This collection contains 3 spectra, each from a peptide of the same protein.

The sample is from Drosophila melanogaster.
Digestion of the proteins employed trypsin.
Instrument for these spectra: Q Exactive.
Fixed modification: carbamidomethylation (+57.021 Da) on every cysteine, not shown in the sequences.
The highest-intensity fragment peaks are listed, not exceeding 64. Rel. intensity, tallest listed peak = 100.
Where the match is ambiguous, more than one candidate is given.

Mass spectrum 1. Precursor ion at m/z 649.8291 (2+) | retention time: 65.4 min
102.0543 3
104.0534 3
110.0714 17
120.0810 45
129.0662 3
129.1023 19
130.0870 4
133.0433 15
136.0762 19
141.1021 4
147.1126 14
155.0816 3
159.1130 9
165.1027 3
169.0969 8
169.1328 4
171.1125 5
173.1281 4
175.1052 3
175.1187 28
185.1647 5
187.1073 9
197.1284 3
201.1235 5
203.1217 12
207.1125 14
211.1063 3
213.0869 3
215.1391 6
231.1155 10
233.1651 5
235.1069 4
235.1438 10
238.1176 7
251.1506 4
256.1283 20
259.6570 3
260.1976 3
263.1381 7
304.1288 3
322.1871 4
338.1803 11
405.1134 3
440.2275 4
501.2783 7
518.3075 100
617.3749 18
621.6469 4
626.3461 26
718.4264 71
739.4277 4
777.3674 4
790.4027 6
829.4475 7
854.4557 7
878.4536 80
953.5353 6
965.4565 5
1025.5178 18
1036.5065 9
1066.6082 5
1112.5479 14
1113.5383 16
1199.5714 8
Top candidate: VSSFCTVPFVR - high
What each peak is:
102.0543 3 n/a
104.0534 3 n/a
110.0714 17 n/a
120.0810 45 immonium F
129.0662 3 n/a
129.1023 19 n/a
130.0870 4 n/a
133.0433 15 immonium C(cam)
136.0762 19 n/a
141.1021 4 n/a
147.1126 14 n/a
155.0816 3 n/a
159.1130 9 a2
165.1027 3 n/a
169.0969 8 b2-18
169.1328 4 int VP-28
171.1125 5 n/a
173.1281 4 int TV-28
175.1052 3 n/a
175.1187 28 y1
185.1647 5 n/a
187.1073 9 b2
197.1284 3 int VP
201.1235 5 int TV
203.1217 12 n/a
207.1125 14 int SF-28
211.1063 3 n/a
213.0869 3 n/a
215.1391 6 n/a
231.1155 10 n/a
233.1651 5 n/a
235.1069 4 int SF
235.1438 10 n/a
238.1176 7 n/a
251.1506 4 n/a
256.1283 20 b3-18
259.6570 3 n/a
260.1976 3 n/a
263.1381 7 n/a
304.1288 3 n/a
322.1871 4 n/a
338.1803 11 n/a
405.1134 3 n/a
440.2275 4 n/a
501.2783 7 y4-17
518.3075 100 y4
617.3749 18 y5
621.6469 4 n/a
626.3461 26 n/a
718.4264 71 y6
739.4277 4 n/a
777.3674 4 n/a
790.4027 6 n/a
829.4475 7 n/a
854.4557 7 n/a
878.4536 80 y7
953.5353 6 n/a
965.4565 5 n/a
1025.5178 18 y8
1036.5065 9 n/a
1066.6082 5 n/a
1112.5479 14 y9
1113.5383 16 n/a
1199.5714 8 n/a

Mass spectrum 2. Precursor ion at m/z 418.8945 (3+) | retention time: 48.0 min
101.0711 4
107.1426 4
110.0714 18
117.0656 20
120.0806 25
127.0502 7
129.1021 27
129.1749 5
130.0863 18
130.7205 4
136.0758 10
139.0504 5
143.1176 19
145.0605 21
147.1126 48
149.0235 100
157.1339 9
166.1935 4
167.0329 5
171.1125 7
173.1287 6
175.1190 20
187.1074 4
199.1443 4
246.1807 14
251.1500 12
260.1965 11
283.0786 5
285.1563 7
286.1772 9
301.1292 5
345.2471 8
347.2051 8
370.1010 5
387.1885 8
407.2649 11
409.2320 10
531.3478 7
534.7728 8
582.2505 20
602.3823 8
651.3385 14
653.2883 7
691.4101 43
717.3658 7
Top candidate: HLTDDAASVVVK - high
What each peak is:
101.0711 4 n/a
107.1426 4 n/a
110.0714 18 immonium H
117.0656 20 n/a
120.0806 25 n/a
127.0502 7 n/a
129.1021 27 y1-18
129.1749 5 n/a
130.0863 18 y1-17
130.7205 4 n/a
136.0758 10 n/a
139.0504 5 n/a
143.1176 19 n/a
145.0605 21 n/a
147.1126 48 y1
149.0235 100 n/a
157.1339 9 n/a
166.1935 4 n/a
167.0329 5 n/a
171.1125 7 n/a
173.1287 6 y3^2
175.1190 20 n/a
187.1074 4 n/a
199.1443 4 n/a
246.1807 14 y2
251.1500 12 b2
260.1965 11 n/a
283.0786 5 n/a
285.1563 7 n/a
286.1772 9 int SVV
301.1292 5 n/a
345.2471 8 y3
347.2051 8 n/a
370.1010 5 n/a
387.1885 8 n/a
407.2649 11 n/a
409.2320 10 n/a
531.3478 7 y5
534.7728 8 n/a
582.2505 20 b5
602.3823 8 y6
651.3385 14 n/a
653.2883 7 b6
691.4101 43 n/a
717.3658 7 n/a

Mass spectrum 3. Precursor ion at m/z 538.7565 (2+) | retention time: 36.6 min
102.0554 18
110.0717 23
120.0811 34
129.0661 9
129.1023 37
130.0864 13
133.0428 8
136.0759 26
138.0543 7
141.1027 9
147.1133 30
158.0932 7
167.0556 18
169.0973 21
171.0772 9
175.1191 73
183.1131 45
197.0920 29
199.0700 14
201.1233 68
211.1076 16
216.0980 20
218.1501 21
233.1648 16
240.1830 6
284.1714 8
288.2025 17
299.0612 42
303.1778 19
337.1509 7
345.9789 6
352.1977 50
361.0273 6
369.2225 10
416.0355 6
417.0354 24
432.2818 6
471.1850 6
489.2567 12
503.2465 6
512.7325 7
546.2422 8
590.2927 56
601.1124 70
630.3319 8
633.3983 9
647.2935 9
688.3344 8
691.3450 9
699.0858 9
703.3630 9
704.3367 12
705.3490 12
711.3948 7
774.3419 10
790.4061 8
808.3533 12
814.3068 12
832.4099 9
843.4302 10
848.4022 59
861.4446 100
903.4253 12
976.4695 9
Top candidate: EVGSNTWQR - fairly high
What each peak is:
102.0554 18 a1
110.0717 23 n/a
120.0811 34 n/a
129.0661 9 n/a
129.1023 37 n/a
130.0864 13 n/a
133.0428 8 n/a
136.0759 26 n/a
138.0543 7 n/a
141.1027 9 n/a
147.1133 30 n/a
158.0932 7 y1-17
167.0556 18 n/a
169.0973 21 n/a
171.0772 9 n/a
175.1191 73 y1
183.1131 45 n/a
197.0920 29 n/a
199.0700 14 n/a
201.1233 68 a2
211.1076 16 b2-18
216.0980 20 n/a
218.1501 21 n/a
233.1648 16 n/a
240.1830 6 n/a
284.1714 8 n/a
288.2025 17 n/a
299.0612 42 n/a
303.1778 19 y2
337.1509 7 n/a
345.9789 6 n/a
352.1977 50 n/a
361.0273 6 n/a
369.2225 10 n/a
416.0355 6 n/a
417.0354 24 n/a
432.2818 6 n/a
471.1850 6 n/a
489.2567 12 y3
503.2465 6 n/a
512.7325 7 n/a
546.2422 8 n/a
590.2927 56 n/a
601.1124 70 n/a
630.3319 8 n/a
633.3983 9 n/a
647.2935 9 n/a
688.3344 8 n/a
691.3450 9 n/a
699.0858 9 n/a
703.3630 9 n/a
704.3367 12 n/a
705.3490 12 n/a
711.3948 7 n/a
774.3419 10 b7
790.4061 8 n/a
808.3533 12 n/a
814.3068 12 n/a
832.4099 9 n/a
843.4302 10 n/a
848.4022 59 y7
861.4446 100 n/a
903.4253 12 n/a
976.4695 9 n/a

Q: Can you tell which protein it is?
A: Bent, isoform F (bt, D1YSG0).